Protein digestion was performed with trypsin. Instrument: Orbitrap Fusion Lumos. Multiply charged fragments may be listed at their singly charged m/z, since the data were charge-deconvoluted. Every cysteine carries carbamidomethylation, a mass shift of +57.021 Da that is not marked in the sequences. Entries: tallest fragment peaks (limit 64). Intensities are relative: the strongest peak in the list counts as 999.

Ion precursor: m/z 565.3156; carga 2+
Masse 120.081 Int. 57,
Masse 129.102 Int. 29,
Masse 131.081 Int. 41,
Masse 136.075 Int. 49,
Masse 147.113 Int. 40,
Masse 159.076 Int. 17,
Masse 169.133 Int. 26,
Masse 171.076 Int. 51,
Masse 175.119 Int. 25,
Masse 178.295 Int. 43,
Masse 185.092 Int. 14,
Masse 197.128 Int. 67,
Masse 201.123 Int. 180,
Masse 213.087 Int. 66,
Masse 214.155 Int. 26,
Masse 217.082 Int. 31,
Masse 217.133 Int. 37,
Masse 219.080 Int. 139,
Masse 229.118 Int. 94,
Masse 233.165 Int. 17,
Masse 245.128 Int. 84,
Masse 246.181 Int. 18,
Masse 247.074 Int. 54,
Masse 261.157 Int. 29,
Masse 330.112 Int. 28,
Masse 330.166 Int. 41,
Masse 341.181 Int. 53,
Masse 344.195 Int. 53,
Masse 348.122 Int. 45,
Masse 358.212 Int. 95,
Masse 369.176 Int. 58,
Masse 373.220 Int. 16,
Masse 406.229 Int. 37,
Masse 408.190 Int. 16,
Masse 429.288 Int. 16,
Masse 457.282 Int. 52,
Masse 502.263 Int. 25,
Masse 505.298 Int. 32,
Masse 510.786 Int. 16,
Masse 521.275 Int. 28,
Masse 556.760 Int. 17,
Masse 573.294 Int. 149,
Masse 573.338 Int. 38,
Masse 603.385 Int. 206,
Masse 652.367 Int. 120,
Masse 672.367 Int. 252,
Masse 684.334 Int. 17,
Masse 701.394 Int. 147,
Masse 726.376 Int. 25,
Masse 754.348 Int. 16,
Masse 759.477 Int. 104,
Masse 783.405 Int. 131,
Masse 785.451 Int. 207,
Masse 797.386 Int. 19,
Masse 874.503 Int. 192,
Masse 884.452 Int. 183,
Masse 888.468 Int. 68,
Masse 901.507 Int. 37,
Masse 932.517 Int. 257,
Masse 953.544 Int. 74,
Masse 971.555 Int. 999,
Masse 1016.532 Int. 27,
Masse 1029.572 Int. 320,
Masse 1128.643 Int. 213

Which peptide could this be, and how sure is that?
SAPDGVPFIVK
ID confidence: 0.99

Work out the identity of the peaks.
120.081 is immonium F; 129.102 is y1-H2O; 131.081 is a2; 147.113 is y1; 159.076 is b2; 246.181 is y2; 344.195 is internal VPF; 358.212 is internal PFI; 369.176 is internal PDGV; 457.282 is internal VPFI; 603.385 is y5; 759.477 is y7; 874.503 is y8; 884.452 is b9; 953.544 is y9-H2O; 971.555 is y9